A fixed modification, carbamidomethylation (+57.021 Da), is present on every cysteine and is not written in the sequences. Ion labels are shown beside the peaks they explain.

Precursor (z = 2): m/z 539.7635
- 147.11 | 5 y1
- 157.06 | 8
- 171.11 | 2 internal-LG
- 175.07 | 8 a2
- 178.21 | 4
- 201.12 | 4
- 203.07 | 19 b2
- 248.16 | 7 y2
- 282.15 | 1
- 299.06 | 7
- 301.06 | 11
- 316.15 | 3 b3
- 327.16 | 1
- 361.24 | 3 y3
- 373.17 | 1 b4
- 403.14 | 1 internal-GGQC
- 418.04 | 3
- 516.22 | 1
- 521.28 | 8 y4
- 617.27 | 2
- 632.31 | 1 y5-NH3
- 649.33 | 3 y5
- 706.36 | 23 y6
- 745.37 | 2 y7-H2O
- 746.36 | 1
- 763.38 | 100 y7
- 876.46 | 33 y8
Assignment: SDLGGQCLTK [99%]
Elemental formula: C43H75N13O17S | Calculated monoisotopic mass: 1077.5125 Da | Precursor mass error: -0.0 ppm | Cleavages seen: 8 of 9 | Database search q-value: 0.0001 | Measured neutral mass: 1077.512 Da | Order taken from the database: S1-D2

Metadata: The study's record names Spodoptera frugiperda and Trichoplusia ni. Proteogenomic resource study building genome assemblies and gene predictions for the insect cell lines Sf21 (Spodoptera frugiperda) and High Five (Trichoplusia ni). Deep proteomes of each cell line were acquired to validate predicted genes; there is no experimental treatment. Conditions of this sample: strain: High Five; material: cells; extract: tryptic peptides, high pH reversed-phase prefractionated; method: MaxQuant Andromeda peak list, HCD FTMS. Proteins were proteolysed with trypsin. These are deconvoluted peaks, so an ion of higher charge, the precursor included, can appear at its 1+ m/z.